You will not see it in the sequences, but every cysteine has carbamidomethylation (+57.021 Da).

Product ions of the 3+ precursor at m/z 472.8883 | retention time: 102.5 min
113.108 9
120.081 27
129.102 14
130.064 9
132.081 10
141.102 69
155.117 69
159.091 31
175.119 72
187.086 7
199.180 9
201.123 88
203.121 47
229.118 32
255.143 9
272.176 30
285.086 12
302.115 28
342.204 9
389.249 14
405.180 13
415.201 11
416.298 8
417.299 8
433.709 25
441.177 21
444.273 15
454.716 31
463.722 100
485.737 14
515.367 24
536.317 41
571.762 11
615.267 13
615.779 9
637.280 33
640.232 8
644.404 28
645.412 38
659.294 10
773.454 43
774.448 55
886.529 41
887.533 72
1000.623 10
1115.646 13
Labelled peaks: 201.123 = b2 | 175.119 = y1 | 159.091 = imm. W | 120.081 = imm. F | 659.294 = y10 2+
ID: VTTDNFYWTNR
Chance of being right: 0.85
Lower-ranked matches: something unlisted - 0.15
Modified residues: none | Chemical formula: C64H89N17O20 | Precursor error: -2.8 ppm | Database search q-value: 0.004 | Source protein: Dipeptidase (IGS65_001815, A0AAX1K648) | Taxon: Streptococcus mutans | Measured neutral mass: 1415.643 Da | Order not fixed by the main ion series: T3-N10

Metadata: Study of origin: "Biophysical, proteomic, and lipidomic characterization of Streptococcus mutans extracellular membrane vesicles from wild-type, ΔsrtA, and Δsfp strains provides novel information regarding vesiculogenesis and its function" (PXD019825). The biological source of the sample is Streptococcus mutans serotype C. Sample details: material: cytoplasmic membrane; medium: Terleckyj defined medium; genotype: sfp deletion. The peptides come from proteins digested with trypsin. The data come from Q Exactive HF.